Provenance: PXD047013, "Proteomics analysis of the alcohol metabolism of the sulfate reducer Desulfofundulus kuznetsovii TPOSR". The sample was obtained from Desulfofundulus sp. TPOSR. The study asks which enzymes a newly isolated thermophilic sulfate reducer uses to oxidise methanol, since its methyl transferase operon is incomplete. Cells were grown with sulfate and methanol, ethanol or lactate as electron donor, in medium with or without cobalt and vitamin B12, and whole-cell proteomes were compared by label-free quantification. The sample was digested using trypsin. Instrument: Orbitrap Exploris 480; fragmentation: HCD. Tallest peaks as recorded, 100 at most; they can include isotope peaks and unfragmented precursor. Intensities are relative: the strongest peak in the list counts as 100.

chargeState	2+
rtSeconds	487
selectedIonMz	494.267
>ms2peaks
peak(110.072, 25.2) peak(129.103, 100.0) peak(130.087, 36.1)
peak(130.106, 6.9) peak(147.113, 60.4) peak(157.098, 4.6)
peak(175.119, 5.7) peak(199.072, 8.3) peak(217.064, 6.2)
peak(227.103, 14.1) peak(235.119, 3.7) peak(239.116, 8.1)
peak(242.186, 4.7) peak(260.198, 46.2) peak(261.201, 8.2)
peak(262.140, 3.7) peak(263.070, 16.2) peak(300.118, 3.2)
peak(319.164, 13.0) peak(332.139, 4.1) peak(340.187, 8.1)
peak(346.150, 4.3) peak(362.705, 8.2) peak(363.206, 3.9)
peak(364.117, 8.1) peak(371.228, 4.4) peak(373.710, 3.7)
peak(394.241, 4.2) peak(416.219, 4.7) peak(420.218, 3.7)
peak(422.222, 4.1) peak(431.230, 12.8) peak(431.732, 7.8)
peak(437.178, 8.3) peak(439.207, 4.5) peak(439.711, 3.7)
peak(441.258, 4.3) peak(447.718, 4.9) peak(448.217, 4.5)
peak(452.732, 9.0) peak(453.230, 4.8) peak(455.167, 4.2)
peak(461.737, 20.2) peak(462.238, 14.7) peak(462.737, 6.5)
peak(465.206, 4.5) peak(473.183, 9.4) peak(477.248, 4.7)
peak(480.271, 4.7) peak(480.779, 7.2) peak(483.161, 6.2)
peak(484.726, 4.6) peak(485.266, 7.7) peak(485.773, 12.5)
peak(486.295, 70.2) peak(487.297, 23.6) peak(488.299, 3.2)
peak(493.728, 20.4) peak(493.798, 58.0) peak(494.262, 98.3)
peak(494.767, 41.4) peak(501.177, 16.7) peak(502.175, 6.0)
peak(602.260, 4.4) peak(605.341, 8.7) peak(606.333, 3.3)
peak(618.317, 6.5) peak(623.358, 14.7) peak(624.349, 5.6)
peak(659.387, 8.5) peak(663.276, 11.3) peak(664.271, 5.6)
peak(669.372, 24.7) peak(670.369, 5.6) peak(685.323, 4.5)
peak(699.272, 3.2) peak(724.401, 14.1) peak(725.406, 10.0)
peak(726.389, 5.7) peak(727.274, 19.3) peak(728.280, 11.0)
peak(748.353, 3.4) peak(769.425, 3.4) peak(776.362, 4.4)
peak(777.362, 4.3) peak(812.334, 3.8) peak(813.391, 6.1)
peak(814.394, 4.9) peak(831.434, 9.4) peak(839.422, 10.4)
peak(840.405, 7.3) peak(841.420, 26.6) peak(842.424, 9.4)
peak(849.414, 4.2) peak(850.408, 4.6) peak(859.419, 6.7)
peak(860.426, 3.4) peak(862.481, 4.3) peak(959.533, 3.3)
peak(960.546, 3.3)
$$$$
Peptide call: GVQRLDGDK - 98%
Modifications: none
Molecular formula: C40H70N14O15
Calculated monoisotopic mass: 986.5145 Da
Protein match: Transcriptional attenuator, LytR family (SAMN02745219_02173, A0A1M6I0U6)
Labelled peaks:
a(2) 129.10
y(1)-NH3 130.09
a(2) M+1 130.11
y(1) 147.11
b(2) 157.10
y(2) 262.14
y(3) 319.16
y(7)²⁺ 416.22
b(4) 441.26
prec-H2O²⁺ 485.27
prec²⁺ 494.26
prec²⁺ M+1 494.77
b(6) 669.37
b(6) M+1 670.37
b(7) 726.39
y(7) 831.43
b(8) 841.42
b(8) M+1 842.42
Probably co-isolated: M[Oxidation]DTHPEIK (2+, m/z 493.74): y(2) 260.20, b(2) 263.07, b(3) 364.12, y(4) 486.30, b(4) 501.18, y(6) 724.40, b(6) 727.27, y(7) 839.42